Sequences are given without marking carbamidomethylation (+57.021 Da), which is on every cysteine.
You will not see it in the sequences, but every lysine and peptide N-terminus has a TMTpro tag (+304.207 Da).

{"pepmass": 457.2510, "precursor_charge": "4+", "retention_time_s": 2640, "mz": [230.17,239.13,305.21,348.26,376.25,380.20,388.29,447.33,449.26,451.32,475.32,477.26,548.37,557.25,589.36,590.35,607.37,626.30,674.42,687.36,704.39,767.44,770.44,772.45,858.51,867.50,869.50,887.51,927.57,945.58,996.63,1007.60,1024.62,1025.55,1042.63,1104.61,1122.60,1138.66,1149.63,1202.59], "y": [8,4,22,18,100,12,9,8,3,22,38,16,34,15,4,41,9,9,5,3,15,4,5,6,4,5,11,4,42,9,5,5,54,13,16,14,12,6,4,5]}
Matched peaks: 305.21 = intact tag, 348.26 = a1, 376.25 = b1, 447.33 = a2, 451.32 = y1, 475.32 = b2, 548.37 = y2, 590.35 = b3, 674.42 = y4-H3PO4, 687.36 = b4-NH3, 704.39 = b4, 927.57 = y6-H3PO4, 1024.62 = y7-H3PO4, 1025.55 = y6, 1122.60 = y7, 1138.66 = y8-H3PO4
Top hit: AVDNPPRGS[Phospho]PK
Reliability: 99%
Precursor mass error: +0.2 ppm; Backbone bonds with an ion: 7 of 10; Organism: Mus musculus

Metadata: Sample from Mus musculus. Recorded for this sample: material: chondrocytes; extract: phosphopeptide enriched (Fe-NTA); fraction: 09. Proteins were digested with trypsin. The peptides were measured on Orbitrap Fusion Lumos.